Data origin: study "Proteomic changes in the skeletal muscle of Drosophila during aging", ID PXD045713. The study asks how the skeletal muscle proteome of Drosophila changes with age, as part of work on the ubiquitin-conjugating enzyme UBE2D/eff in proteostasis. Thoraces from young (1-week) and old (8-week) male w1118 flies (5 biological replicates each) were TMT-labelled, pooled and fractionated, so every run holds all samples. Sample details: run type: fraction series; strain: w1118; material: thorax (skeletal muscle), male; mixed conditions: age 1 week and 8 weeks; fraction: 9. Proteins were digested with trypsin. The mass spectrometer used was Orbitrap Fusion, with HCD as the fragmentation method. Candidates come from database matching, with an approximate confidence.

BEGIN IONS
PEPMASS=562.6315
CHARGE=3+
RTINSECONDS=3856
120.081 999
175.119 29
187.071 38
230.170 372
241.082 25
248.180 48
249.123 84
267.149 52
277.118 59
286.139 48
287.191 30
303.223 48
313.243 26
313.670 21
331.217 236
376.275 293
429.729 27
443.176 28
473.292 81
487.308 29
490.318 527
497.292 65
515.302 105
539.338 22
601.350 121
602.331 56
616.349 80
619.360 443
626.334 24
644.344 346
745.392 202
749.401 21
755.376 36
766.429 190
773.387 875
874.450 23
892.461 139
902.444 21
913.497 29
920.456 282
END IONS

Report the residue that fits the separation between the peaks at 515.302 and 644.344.
The peaks are 129.042 apart, matching glutamate (E) with residue mass 129.043.

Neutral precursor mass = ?
Evaluating 3 × (m/z − 1.00728) gives 1684.873 Da.

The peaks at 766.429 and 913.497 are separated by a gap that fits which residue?
A gap of 147.068 fits phenylalanine (F), residue mass 147.068.

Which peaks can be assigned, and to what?
mz,ion
376.275,y1 +K[+229.1629]
490.318,y2 +N
619.360,y3 +E
766.429,y4 +F
913.497,y5 +F
331.217,b1 +[+229.1629]-T
515.302,b3 +PS
644.344,b4 +E
773.387,b5 +E
920.456,b6 +F
473.292,y2-NH3
601.350,y3-H2O
602.331,y3-NH3
749.401,y4-NH3
497.292,b3-H2O
626.334,b4-H2O
755.376,b5-H2O
902.444,b6-H2O
303.223,a1
487.308,a3
616.349,a4
745.392,a5
892.461,a6
249.123,internal EF-CO
277.118,internal EF
443.176,internal PSEE
120.081,immonium F
230.170,intact tag

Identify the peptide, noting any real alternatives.
[+229.1629]-TPSEEFFENK[+229.1629]
Probability correct: 0.99
Runners-up: -

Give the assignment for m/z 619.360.
What appears at m/z 619.360 is y3, namely the last 3 residues (ENK), charge 1+.

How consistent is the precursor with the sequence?
m/z calculated: 562.6311. Resulting error: +0.8 ppm.

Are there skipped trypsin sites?
None present.